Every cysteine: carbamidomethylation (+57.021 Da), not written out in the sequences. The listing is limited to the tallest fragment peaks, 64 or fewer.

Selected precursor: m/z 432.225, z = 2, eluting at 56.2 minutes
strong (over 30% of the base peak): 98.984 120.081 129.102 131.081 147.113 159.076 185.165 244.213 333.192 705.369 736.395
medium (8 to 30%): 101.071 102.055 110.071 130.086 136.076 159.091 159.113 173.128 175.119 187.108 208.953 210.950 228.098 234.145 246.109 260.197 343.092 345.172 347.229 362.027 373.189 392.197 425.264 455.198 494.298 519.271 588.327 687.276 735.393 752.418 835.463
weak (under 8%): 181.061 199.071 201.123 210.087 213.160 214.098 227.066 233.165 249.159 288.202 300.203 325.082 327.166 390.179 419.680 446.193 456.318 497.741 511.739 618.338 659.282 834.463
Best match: SASVWWK (99%)
Molecular formula: C42H58N10O10 | Theoretical neutral mass: 862.4337 Da | Share of listed intensity explained: 36% | Bonds covered: 5 of 6 | Residues the ladder does not order: S1-A2
Labelled peaks:
129.102  y1-H2O+
130.086  y1-NH3+
131.081  a2+
147.113  y1+
159.076  b2+
159.091  immonium W
228.098  b3-H2O+
246.109  b3+
327.166  b4-H2O+
333.192  y2+
373.189  int. SVW
519.271  y3+
618.338  y4+
705.369  y5+
Probably mixed in: IVGSTVFYHIR/3 at m/z 431.24, with y1+ 175.119, b2+ 213.160, y2+ 288.202, y3+ 425.264, y4+ 588.327, y5+ 735.393, y6+ 834.463

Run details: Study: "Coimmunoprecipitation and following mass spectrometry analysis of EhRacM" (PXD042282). Derived from Entamoeba histolytica HM-1:IMSS. The sample: strain: HM-1:IMSS; material: trophozoites; genotype: empty vector (pEhEx-HA mock); treatment: DSP crosslinking; medium: BIS medium; extract: anti-HA co-immunoprecipitation eluate. The protein sample was treated with trypsin for digestion. The mass spectrometer used for acquisition was Orbitrap Fusion Lumos.